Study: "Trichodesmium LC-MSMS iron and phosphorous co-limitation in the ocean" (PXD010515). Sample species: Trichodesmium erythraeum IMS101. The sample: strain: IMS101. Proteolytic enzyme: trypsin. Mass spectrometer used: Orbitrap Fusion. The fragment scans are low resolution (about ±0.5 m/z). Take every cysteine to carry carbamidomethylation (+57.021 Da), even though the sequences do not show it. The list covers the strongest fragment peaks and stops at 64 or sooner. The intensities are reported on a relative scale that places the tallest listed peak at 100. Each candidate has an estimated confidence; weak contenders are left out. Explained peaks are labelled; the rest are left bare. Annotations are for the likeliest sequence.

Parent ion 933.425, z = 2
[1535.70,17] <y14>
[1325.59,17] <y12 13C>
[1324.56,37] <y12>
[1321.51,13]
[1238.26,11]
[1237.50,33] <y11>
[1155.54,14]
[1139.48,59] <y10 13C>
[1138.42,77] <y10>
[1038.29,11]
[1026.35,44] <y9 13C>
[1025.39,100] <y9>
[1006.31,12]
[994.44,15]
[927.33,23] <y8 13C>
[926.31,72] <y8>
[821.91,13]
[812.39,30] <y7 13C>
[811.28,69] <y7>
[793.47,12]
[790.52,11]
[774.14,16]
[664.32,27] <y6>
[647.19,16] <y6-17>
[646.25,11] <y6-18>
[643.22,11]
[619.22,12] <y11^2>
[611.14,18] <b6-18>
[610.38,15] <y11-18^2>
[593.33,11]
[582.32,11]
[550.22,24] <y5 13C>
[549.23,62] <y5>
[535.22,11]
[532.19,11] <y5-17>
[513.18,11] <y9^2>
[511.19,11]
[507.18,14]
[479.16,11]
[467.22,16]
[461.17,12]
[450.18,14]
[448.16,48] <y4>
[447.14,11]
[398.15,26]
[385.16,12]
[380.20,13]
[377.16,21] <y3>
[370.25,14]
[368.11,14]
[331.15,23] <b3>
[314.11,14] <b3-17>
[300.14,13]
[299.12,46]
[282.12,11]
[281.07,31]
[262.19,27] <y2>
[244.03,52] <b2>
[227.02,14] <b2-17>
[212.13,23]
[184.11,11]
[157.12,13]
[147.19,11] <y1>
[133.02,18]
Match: DQSPNSVIVDFDTADDK (confidence 0.99)
PTMs: none
Formula: C78H120N20O33
Monoisotopic mass: 1864.8327 Da
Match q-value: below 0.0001
Protein's organism: Trichodesmium erythraeum
Observed mass: 1864.835 Da
Order taken from the database: D1-Q2, P4-N5